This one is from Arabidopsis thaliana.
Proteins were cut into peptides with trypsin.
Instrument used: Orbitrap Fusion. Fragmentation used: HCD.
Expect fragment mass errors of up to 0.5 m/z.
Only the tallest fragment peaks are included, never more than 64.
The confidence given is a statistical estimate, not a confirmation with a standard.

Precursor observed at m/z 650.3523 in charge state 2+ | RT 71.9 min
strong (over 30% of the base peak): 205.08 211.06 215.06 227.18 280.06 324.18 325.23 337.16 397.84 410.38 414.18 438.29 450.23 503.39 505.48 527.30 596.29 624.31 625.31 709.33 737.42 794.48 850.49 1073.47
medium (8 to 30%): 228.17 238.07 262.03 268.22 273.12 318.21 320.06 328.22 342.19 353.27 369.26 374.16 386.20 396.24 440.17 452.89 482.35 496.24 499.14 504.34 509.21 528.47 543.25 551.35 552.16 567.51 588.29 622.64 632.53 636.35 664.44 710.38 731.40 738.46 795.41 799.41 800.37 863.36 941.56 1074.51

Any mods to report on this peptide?
Yes, modified as follows: oxidation on M12.

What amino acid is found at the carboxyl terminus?
Asparagine, symbol N.

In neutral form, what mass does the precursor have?
(m/z − 1.00728) × 2 = 1298.690 Da.

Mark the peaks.
y2 +M[+15.9949]N at 280.06; y3 +G at 337.16; y4 +I at 450.23; y6 +GE at 636.35; y9 +GGL at 863.36; y11 +PI at 1073.47; b2 +IL at 227.18; b3 +P at 324.18; b6 +IGG at 551.35; b7 +L at 664.44; b9 +GE at 850.49; y2-H2O at 262.03; y3-NH3 at 320.06; y11 13C at 1074.51

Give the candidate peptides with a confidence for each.
ILPIGGLGEIGM[+15.9949]N - 99%

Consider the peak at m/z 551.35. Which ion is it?
That's b6 at m/z 551.35, in other words the first 6 residues (ILPIGG), charge 1+.